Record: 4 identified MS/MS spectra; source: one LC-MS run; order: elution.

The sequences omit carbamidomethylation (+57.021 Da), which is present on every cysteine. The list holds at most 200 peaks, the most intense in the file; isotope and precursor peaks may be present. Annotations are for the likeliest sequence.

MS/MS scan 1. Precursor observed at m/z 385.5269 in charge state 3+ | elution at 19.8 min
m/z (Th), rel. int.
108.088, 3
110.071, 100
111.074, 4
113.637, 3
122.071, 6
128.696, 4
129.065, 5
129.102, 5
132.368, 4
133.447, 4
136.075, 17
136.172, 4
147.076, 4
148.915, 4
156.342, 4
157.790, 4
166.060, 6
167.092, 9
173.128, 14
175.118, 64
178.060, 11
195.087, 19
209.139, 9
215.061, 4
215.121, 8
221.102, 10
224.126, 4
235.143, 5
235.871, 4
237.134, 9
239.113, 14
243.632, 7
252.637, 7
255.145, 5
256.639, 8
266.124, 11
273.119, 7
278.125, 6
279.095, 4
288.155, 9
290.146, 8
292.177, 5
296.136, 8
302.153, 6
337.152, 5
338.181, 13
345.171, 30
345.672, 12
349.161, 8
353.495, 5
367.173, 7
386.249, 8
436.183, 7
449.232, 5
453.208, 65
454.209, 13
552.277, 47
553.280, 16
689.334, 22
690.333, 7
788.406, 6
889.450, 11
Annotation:
m/z 175.118: y1 +R
m/z 290.146: y2 +D
m/z 453.208: y3 +Y
m/z 552.277: y4 +V
m/z 689.334: y5 +H
m/z 345.171: y5 2+
m/z 788.406: y6 +V
m/z 889.450: y7 +T
m/z 129.065: b2 +AG
m/z 266.124: b3 +H
m/z 367.173: b4 +T
m/z 302.153: b6 2+ +VH
m/z 273.119: y2-NH3
m/z 436.183: y3-NH3
m/z 349.161: b4-H2O
m/z 167.092: internal GH-CO
m/z 195.087: internal GH
m/z 209.139: internal VH-CO
m/z 221.102: internal HT-H2O
m/z 237.134: internal VH
m/z 239.113: internal HT
m/z 278.125: internal GHT-H2O
m/z 279.095: internal YD
m/z 296.136: internal GHT
m/z 338.181: internal HTV
m/z 110.071: Imm-H
m/z 136.075: Imm-Y
m/z 111.074: Imm-H isotope
m/z 345.672: y5 2+ isotope
m/z 454.209: y3 isotope
m/z 553.280: y4 isotope
m/z 690.333: y5 isotope
Potential peptides:
#1 AGHTVHVYDR 99%

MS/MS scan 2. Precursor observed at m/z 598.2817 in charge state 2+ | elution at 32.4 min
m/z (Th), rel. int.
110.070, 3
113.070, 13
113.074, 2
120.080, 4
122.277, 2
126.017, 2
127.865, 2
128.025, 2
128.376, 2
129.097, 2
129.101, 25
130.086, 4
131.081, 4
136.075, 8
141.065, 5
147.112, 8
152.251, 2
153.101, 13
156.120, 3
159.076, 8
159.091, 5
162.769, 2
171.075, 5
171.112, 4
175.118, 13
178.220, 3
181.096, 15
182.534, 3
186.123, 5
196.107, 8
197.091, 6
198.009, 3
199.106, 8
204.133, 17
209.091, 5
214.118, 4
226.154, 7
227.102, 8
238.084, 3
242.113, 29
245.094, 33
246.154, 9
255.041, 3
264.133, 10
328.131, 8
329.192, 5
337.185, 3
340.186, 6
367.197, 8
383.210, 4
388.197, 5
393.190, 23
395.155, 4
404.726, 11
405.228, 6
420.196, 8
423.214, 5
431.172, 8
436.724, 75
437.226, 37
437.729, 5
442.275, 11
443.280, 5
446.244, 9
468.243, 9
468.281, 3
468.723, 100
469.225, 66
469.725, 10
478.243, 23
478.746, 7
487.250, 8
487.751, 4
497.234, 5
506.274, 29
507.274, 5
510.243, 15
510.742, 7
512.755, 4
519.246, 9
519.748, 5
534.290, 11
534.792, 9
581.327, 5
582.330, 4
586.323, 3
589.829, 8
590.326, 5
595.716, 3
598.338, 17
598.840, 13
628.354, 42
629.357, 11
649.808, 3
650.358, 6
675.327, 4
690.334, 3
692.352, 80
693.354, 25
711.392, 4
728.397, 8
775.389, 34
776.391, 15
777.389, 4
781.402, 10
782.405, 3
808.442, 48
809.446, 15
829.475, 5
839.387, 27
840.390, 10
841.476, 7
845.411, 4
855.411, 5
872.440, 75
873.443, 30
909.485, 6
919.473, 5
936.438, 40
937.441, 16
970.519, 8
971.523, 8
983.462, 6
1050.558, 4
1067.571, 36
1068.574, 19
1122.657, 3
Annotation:
m/z 175.118: y1 +R
m/z 246.154: y2 +A
m/z 393.190: y3 +M[+15.9949]
m/z 506.274: y4 +L
m/z 692.352: y5 +W
m/z 839.387: y6 +M[+15.9949]
m/z 420.196: y6 2+
m/z 936.438: y7 +P
m/z 468.723: y7 2+
m/z 519.246: y8 2+ +T
m/z 159.076: b2 +AS
m/z 329.192: y3-CH4SO
m/z 442.275: y4-CH4SO
m/z 628.354: y5-CH4SO
m/z 675.327: y5-NH3
m/z 775.389: y6-CH4SO
m/z 388.197: y6-CH4SO 2+
m/z 872.440: y7-CH4SO
m/z 436.724: y7-CH4SO 2+
m/z 487.250: y8-CH4SO 2+
m/z 510.243: y8-H2O 2+
m/z 141.065: b2-H2O
m/z 242.113: b3-H2O
m/z 131.081: a2
m/z 431.172: internal PM[+15.9949]W
m/z 159.091: Imm-W
m/z 437.226: y7-CH4SO 2+ isotope
m/z 437.729: y7-CH4SO 2+ 2nd isotope
m/z 443.280: y4-CH4SO isotope
m/z 469.225: y7 2+ isotope
m/z 469.725: y7 2+ 2nd isotope
m/z 487.751: y8-CH4SO 2+ isotope
m/z 507.274: y4 isotope
m/z 510.742: y8-H2O 2+ isotope
m/z 519.748: y8 2+ isotope
m/z 629.357: y5-CH4SO isotope
m/z 693.354: y5 isotope
m/z 776.391: y6-CH4SO isotope
m/z 777.389: y6-CH4SO 2nd isotope
m/z 840.390: y6 isotope
m/z 873.443: y7-CH4SO isotope
m/z 937.441: y7 isotope
Potential peptides:
#1 ASTPM[+15.9949]WLM[+15.9949]AR 99%
Apparently also in the isolation window: KPELFLTYGK/2 at m/z 598.34, with y1 147.112, y2 204.133, b2 226.154, y3 367.197, y4 468.243, b4 468.281, y5 581.327, y6 728.397, b7 829.475, y7 841.476, y8 970.519, y9 1067.571

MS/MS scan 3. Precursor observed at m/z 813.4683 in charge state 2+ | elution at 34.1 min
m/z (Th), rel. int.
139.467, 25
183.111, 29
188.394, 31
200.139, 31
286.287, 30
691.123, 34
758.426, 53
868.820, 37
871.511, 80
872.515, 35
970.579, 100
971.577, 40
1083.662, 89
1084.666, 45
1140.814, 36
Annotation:
m/z 758.426: y6
m/z 871.511: y7 +I
m/z 970.579: y8 +V
m/z 1083.662: y9 +I
m/z 200.139: a2
m/z 872.515: y7 isotope
m/z 971.577: y8 isotope
m/z 1084.666: y9 isotope
Potential peptides:
#1 QVDSLIVINNNKLR 90%

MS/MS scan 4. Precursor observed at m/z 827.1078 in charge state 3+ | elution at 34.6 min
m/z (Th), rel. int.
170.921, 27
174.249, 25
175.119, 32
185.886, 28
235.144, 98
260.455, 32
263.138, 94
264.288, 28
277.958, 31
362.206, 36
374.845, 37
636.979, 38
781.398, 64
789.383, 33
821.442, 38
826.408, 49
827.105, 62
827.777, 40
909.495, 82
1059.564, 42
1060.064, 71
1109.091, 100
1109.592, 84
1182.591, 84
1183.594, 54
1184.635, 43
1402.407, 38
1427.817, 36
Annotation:
m/z 175.119: y1 +R
m/z 781.398: y6
m/z 909.495: y7 +K
m/z 1182.591: y10 +SAD
m/z 1059.564: y19 2+
m/z 1109.091: y20 2+ +V
m/z 263.138: b2 +YV
m/z 362.206: b3 +V
m/z 1184.635: b11
m/z 235.144: a2
m/z 827.105: p 3+
m/z 1060.064: y19 2+ isotope
m/z 1109.592: y20 2+ isotope
m/z 1183.594: y10 isotope
Potential peptides:
#1 YVVVPRPNSATISADKMNVVYR 90%

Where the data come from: Organism(s): Flavobacterium johnsoniae UW101. Recorded for this sample: strain: UW101; extract: SDS-PAGE gel bands, trypsin digest. The digesting enzyme was trypsin. Instrument: Orbitrap Fusion Lumos.